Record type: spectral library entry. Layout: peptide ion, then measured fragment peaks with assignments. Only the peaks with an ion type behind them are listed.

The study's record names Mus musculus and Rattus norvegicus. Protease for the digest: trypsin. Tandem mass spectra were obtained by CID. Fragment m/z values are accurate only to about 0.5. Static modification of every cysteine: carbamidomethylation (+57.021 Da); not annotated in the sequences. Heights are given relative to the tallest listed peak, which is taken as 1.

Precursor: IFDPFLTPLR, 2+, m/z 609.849
233.08|0.145 [a2],
261.08|0.106 [b2],
376.18|0.298 [b3],
385.25|0.210 [y3],
422.22|0.174 [y7(2+)],
445.30|0.021 [a4],
473.27|0.065 [b4],
479.76|0.332 [y8(2+)],
486.32|0.435 [y4],
581.39|0.082 [y5-H2O],
620.36|0.023 [b5],
733.43|0.240 [b6],
734.46|0.022 [b6 M+1],
746.51|0.155 [y6],
747.52|0.033 [y6 M+1],
834.43|0.122 [b7],
843.54|1.000 [y7],
844.67|0.033 [y7 M+1],
958.56|0.662 [y8],
1105.66|0.075 [y9]
Probability correct: 0.99